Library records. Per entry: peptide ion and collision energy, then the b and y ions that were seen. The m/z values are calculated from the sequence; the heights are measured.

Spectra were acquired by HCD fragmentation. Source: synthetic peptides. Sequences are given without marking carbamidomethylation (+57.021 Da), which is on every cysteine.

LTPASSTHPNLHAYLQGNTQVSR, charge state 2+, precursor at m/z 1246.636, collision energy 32
175.119 | 12 y1
262.151 | 11 y2
361.219 | 6 y3
761.390 | 17 y7
795.400 | 36 b8
849.440 | 28 y15++
889.449 | 10 y8
917.969 | 25 y16++
1002.533 | 19 y9
1006.495 | 12 b10
1012.009 | 9 y18++
1055.525 | 8 y19++
1119.579 | 8 b11
1139.570 | 89 y21++
1165.596 | 31 y10
1236.633 | 26 y11
1256.638 | 9 b12
1327.675 | 10 b13
1373.692 | 38 y12
1600.819 | 8 y14
1697.872 | 100 y15
1834.931 | 10 y16

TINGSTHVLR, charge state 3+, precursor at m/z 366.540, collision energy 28
175.119 | 40 y1
215.139 | 31 b2
262.669 | 33 y4++
288.203 | 26 y2
313.193 | 14 y5++
356.709 | 17 y6++
385.219 | 58 y7++
387.271 | 35 y3
442.241 | 100 y8++
524.330 | 43 y4
625.378 | 49 y5
712.410 | 16 y6
769.432 | 26 y7

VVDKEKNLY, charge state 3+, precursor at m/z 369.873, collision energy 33
182.081 | 100 y1
199.144 | 13 b2
295.165 | 21 y2
314.171 | 2 b3
333.676 | 2 y5++
397.724 | 30 y6++
407.227 | 2 b7++
409.208 | 6 y3
442.266 | 3 b4
455.237 | 41 y7++
504.772 | 20 y8++
537.303 | 27 y4
571.309 | 5 b5
666.346 | 31 y5
699.404 | 3 b6
794.441 | 24 y6
813.446 | 2 b7
909.468 | 22 y7

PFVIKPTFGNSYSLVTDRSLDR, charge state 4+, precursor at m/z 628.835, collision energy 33
175.119 | 23 y1
245.128 | 39 b2
323.685 | 6 y5++
344.197 | 17 b3
457.281 | 8 b4
481.257 | 9 y8++
537.799 | 6 y9++
581.315 | 31 y10++
643.322 | 19 y17+++
646.363 | 4 y5
662.846 | 24 y11++
686.020 | 28 y18+++
706.362 | 29 y12++
723.715 | 5 y19+++
756.738 | 13 y20+++
763.384 | 20 y13++
791.895 | 28 y14++
805.760 | 24 y21+++
865.429 | 19 y15++
915.953 | 14 y16++
964.479 | 100 y17++
1028.526 | 7 y18++

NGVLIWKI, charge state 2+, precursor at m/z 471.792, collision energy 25
132.102 | 28 y1
172.072 | 47 b2
260.197 | 36 y2
271.140 | 90 b3
336.726 | 8 y5++
384.224 | 19 b4
446.276 | 41 y3
559.360 | 48 y4
672.444 | 100 y5
771.513 | 13 y6
828.534 | 14 y7

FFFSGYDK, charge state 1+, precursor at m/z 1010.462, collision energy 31
147.113 | 15 y1
262.140 | 33 y2
295.144 | 42 b2
425.203 | 41 y3
482.225 | 69 y4
569.257 | 91 y5
716.325 | 100 y6

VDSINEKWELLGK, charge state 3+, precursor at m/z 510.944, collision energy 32
147.113 | 17 y1
204.134 | 31 y2
215.103 | 18 b2
302.135 | 3 b3
317.218 | 14 y3
415.219 | 1 b4
430.302 | 8 y4
437.263 | 2 y7++
501.785 | 1 y8++
558.806 | 18 y9++
615.348 | 10 y10++
658.864 | 100 y11++
716.378 | 57 y12++
745.424 | 17 y6
873.519 | 12 y7
972.479 | 1 b8
1002.562 | 6 y8
1116.605 | 14 y9

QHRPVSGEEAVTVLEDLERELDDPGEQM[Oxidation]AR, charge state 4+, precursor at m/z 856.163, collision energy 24
175.119 | 7 y1
246.156 | 3 y2
266.125 | 3 b2
393.191 | 4 y3
402.687 | 90 y7++
422.226 | 4 b3
446.225 | 10 b8++
460.201 | 22 y8++
510.746 | 24 b9++
517.714 | 4 y9++
521.250 | 15 y4
546.265 | 100 b10++
595.799 | 92 b11++
618.347 | 2 b5
646.323 | 63 b12++
650.293 | 6 y5
695.857 | 42 b13++
705.379 | 3 b6
707.314 | 14 y6
716.034 | 7 b19+++
744.686 | 3 y19+++
752.399 | 41 b14++
759.049 | 13 b20+++
762.401 | 4 b7
777.709 | 3 y20+++
781.349 | 10 y13++
796.743 | 4 b21+++
804.367 | 91 y7
816.921 | 18 b15++
835.086 | 11 b22+++
837.891 | 10 y14++
873.428 | 10 b23+++
874.434 | 13 b16++
891.443 | 6 b8
895.405 | 30 y15++
919.394 | 23 y8
930.976 | 7 b17++
959.926 | 62 y16++
995.497 | 7 b18++
1016.468 | 76 y17++
1020.486 | 8 b9
1034.421 | 16 y9
1066.002 | 27 y18++
1073.548 | 4 b19++
1091.523 | 11 b10
1116.526 | 65 y19++
1138.069 | 11 b20++
1166.060 | 18 y20++
1190.591 | 8 b11
1201.579 | 8 y21++
1309.638 | 12 b23++